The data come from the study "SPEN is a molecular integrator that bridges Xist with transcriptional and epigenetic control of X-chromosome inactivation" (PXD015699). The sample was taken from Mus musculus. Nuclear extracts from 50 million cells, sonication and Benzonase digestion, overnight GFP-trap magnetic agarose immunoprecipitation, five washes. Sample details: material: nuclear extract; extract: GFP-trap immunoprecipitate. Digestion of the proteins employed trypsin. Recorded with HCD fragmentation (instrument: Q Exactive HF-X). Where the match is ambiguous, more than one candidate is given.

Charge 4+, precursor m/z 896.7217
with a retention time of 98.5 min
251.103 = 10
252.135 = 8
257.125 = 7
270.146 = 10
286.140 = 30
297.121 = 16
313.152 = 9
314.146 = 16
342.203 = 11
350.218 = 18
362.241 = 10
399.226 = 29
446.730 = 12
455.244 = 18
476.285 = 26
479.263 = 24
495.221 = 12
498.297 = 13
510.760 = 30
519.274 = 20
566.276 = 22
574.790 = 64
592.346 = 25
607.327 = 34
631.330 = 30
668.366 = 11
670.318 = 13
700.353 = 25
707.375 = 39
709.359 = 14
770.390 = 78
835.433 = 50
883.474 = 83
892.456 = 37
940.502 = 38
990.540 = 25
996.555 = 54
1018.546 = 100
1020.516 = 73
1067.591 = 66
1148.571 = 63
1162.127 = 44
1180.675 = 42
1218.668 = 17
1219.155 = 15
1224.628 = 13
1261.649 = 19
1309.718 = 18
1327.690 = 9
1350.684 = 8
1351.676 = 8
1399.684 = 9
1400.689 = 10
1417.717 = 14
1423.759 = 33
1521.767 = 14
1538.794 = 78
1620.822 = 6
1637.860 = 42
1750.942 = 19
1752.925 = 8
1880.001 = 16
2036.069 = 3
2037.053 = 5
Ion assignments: 362.241 [y3+ +SKK], 476.285 [y4+ +N], 607.327 [y5+ +M], 770.390 [y6+ +Y], 883.474 [y7+ +L], 996.555 [y8+ +I], 1067.591 [y9+ +A], 1180.675 [y10+ +L], 1309.718 [y11+ +E], 1423.759 [y12+ +N], 1538.794 [y13+ +D], 1637.860 [y14+ +V], 1750.942 [y15+ +L], 1880.001 [y16+ +E], 940.502 [y16++], 2036.069 [y18+ +GV], 1018.546 [y18++], 1162.127 [y21++ +SSI], 1218.668 [y22++ +L], 350.218 [b3+ +IVH], 479.263 [b4+ +E], 592.346 [b5+ +L], 707.375 [b6+ +D], 835.433 [b7+ +Q], 892.456 [b8+ +G], 446.730 [b8++], 1020.516 [b9+ +Q], 510.760 [b9++], 1148.571 [b10+ +Q], 574.790 [b10++], 1261.649 [b11+ +L], 631.330 [b11++], 1521.767 [y13-NH3+], 1620.822 [y14-NH3+], 566.276 [b10-NH3++], 1417.717 [b13-H2O+], 709.359 [b13-H2O++], 257.125 [internal QQ], 286.140 [internal GVE], 314.146 [internal QGQ], 342.203 [internal VEL], 399.226 [internal IGVE], 495.221 [internal HELD]
Rank 1: IVHELDQGQQLSSIGVELVDNELAILYMNSKK 0.99
Mods: none | Elemental formula: C157H259N41O52S | Mass error: -0.7 ppm | Backbone bonds with an ion: 24 of 31 | From protein: Transcription elongation factor SPT6 (Supt6h, Q62383) | Organism: Mus musculus | Order taken from the database: I1-H3, S12-I14, G15-V16, S30-K32